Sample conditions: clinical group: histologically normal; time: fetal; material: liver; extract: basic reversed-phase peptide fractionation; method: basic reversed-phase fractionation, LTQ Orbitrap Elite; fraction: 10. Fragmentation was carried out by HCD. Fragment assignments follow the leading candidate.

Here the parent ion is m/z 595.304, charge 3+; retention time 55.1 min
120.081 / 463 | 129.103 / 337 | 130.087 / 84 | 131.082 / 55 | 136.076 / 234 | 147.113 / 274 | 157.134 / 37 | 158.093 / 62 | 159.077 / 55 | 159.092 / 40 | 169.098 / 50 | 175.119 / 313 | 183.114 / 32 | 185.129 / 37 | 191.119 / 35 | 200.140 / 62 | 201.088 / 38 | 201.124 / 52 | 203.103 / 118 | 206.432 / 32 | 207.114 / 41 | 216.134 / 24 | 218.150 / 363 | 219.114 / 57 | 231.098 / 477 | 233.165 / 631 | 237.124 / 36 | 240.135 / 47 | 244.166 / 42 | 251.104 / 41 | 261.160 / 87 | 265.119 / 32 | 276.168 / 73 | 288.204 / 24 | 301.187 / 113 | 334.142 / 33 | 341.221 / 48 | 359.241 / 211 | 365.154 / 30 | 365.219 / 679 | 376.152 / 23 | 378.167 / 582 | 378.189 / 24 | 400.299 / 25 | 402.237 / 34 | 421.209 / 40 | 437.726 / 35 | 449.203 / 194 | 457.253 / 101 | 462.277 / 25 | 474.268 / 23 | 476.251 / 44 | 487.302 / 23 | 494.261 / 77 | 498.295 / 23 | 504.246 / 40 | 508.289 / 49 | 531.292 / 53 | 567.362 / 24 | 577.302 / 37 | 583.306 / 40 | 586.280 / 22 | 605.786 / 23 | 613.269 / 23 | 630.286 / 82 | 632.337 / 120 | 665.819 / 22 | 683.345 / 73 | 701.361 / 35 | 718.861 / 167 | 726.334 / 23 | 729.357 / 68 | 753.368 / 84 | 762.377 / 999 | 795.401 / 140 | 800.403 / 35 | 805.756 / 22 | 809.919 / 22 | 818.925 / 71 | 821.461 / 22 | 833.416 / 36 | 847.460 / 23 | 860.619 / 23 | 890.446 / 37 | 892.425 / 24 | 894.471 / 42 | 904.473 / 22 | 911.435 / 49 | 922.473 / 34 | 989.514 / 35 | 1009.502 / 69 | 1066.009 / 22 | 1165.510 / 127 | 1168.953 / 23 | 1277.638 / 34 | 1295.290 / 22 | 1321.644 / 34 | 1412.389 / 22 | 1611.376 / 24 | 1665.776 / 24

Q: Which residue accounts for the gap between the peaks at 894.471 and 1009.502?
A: The gap is 115.031, which matches aspartate (D), residue mass 115.027.

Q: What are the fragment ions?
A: {"175.119": "y1", "288.204": "y2", "359.241": "y3", "474.268": "y4", "531.292": "y5", "632.337": "y6", "795.401": "y7", "894.471": "y8", "1009.502": "y9", "583.306": "y10(2+)", "683.345": "y12(2+)", "718.861": "y13(2+)", "762.377": "y14(2+)", "818.925": "y15(2+)", "261.160": "b2", "890.446": "b8", "989.514": "b9", "158.093": "y1-NH3", "753.368": "y14-H2O(2+)", "809.919": "y15-H2O(2+)", "233.165": "a2", "131.082": "int(SA-CO)", "157.134": "int(AL-CO)", "159.077": "int(SA)", "183.114": "int(IS-H2O)", "185.129": "int(AL)", "201.088": "int(AE)", "201.124": "int(IS)", "237.124": "int(YT-CO)", "265.119": "int(YT)", "378.167": "int(DVY)", "421.209": "int(VYTG)", "120.081": "imm(F)", "136.076": "imm(Y)"}

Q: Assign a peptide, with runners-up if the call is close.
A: FISAAERDVYTGDALR
Est. probability: 99%

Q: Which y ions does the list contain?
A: y1, y2, y3, y4, y5, y6, y7, y8, y9, y10, y12, y13, y14 and y15.

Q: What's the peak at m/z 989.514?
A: Identity of m/z 989.514: b9 - the first 9 residues (FISAAERDV), charge 1+.